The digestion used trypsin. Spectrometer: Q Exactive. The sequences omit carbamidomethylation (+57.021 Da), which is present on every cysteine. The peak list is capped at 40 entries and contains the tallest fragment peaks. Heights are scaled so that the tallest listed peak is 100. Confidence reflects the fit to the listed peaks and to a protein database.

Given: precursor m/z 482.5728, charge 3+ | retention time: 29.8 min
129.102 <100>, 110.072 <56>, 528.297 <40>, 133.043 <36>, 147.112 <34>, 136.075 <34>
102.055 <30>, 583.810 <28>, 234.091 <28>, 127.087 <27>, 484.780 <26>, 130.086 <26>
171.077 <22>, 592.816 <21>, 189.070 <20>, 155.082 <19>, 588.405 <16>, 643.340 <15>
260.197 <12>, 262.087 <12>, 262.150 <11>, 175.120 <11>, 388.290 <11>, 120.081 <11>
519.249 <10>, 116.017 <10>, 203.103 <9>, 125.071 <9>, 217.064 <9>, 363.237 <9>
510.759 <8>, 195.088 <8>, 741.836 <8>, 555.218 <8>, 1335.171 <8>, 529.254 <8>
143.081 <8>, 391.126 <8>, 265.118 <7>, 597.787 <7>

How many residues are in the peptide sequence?
Residues: 13.

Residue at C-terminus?
Lysine, i.e. K.

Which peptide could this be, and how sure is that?
CTESGADHSIKLK
ID confidence: 99%
Runners-up: n/a

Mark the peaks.
mz,ion
102.055,immonium E
110.072,immonium H
129.102,y(1)-H2O
130.086,y(1)-NH3
133.043,a(1)
147.112,y(1)
234.091,a(2)
260.197,y(2)
262.087,b(2)
363.237,y(6)++
388.290,y(3)
391.126,b(3)
484.780,y(9)++
528.297,y(10)++
583.810,y(11)-H2O++
588.405,y(5)
592.816,y(11)++
643.340,y(12)++

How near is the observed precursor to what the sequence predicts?
The theoretical m/z is 482.5733, which gives an error of -1.0 ppm.

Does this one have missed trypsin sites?
missed=1; after K11.

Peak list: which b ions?
b2 and b3.

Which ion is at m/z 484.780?
m/z 484.780 is y(9)++: the last 9 residues (GADHSIKLK), charge 2+.